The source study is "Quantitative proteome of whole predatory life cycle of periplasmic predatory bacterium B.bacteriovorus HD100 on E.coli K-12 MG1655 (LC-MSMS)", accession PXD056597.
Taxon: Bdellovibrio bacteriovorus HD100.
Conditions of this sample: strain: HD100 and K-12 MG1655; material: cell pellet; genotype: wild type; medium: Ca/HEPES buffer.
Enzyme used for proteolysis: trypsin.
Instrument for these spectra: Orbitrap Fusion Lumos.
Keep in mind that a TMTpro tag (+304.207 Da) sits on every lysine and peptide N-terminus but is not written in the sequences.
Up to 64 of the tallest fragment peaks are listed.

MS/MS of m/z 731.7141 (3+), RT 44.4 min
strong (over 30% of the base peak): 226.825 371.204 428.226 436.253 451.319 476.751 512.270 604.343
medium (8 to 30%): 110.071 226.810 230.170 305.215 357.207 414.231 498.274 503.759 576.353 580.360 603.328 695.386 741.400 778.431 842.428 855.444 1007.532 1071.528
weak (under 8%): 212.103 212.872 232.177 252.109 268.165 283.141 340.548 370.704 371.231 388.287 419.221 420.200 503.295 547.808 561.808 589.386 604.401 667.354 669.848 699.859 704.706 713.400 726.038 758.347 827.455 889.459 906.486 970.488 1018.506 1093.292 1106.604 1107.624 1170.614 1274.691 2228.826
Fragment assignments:
428.226	b5²⁺
371.204	b4²⁺
604.343	b3
512.270	b7²⁺
476.751	b6²⁺
436.253	b1
451.319	y1
741.400	b4
1007.532	y6-CH4SO
855.444	b5
695.386	y3
110.071	immonium H
580.360	y2
1071.528	y6
603.328	b9-H2O²⁺
842.428	y4
503.759	b7-NH3²⁺
576.353	a3
305.215	tag ion
1274.691	y9-CH4SO
906.486	y5-CH4SO
1106.604	y7-CH4SO
252.109	internal HN
268.165	internal PAV
419.221	b5-H2O²⁺
561.808	b8²⁺
669.848	y9²⁺
420.200	internal PAHN
726.038	parent-NH3³⁺
970.488	y5
212.103	internal NP
283.141	internal NPA
667.354	b10-H2O²⁺
Peptide: MPAHNPAVTQM[Oxidation]DEK (very high, 99%)
Modified residues: oxidation on M11
Molecular formula: C81[13C]14H155N21[15N]4O29S2
Explained intensity: 72%
Backbone bonds with an ion: 12 of 13
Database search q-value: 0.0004
Protein: Putative nitrogen-fixing protein NifU (NifU, Q6MRA2)
Residues: 91-104
Order not fixed by the main ion series: P2-A3